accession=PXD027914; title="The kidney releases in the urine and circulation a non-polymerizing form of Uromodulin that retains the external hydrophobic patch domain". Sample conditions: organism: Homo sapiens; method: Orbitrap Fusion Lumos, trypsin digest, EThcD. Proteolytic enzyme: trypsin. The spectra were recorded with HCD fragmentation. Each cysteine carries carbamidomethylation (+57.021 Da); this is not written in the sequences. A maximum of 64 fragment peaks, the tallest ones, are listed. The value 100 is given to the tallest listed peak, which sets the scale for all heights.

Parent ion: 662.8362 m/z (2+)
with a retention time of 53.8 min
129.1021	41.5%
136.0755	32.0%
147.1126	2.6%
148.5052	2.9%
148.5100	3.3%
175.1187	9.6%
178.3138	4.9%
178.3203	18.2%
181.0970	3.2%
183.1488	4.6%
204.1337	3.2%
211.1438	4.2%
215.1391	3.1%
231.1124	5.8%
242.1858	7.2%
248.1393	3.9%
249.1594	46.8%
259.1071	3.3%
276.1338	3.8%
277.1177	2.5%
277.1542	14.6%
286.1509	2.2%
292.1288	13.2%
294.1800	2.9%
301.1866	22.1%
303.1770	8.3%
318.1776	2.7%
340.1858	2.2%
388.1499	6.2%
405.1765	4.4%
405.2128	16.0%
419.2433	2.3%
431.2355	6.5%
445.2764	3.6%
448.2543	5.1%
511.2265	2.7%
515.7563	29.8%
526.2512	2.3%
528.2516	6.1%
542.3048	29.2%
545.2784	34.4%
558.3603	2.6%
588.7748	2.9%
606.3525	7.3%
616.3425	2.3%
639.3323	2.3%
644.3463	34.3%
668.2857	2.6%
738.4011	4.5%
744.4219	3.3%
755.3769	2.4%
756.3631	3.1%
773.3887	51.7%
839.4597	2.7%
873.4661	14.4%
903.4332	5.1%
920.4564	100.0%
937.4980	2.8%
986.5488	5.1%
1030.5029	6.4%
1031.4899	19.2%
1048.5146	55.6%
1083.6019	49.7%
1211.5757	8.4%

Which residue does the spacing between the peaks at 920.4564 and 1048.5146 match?
Gap 128.0582: glutamine (Q), residue mass 128.0586.

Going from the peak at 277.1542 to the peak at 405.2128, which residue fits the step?
With a residue mass of 128.0586, glutamine (Q) matches the gap of 128.0586.

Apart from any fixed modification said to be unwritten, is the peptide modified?
None to report.

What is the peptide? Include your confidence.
{"LYQFEVNQQR": "almost certain, 99%"}

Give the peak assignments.
920.4564 -> y7, 1048.5146 -> y8, 773.3887 -> y6, 249.1594 -> a2, 545.2784 -> y4, 644.3463 -> y5, 136.0755 -> imm Y, 515.7563 -> y8-H2O 2+, 1031.4899 -> y8-NH3, 405.2128 -> b3, 277.1542 -> b2, 292.1288 -> internal YQ, 175.1187 -> y1, 1211.5757 -> y9, 303.1770 -> y2, 431.2355 -> y3, 1030.5029 -> y8-H2O, 528.2516 -> y4-NH3, 903.4332 -> y7-NH3, 405.1765 -> internal QFE, 248.1393 -> internal QF-CO, 276.1338 -> internal QF, 259.1071 -> internal FE-H2O, 756.3631 -> y6-NH3, 277.1177 -> internal FE, 755.3769 -> y6-H2O, 286.1509 -> y2-NH3

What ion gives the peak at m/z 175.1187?
The signal at m/z 175.1187 corresponds to y1, namely the last residue (R), charge 1+.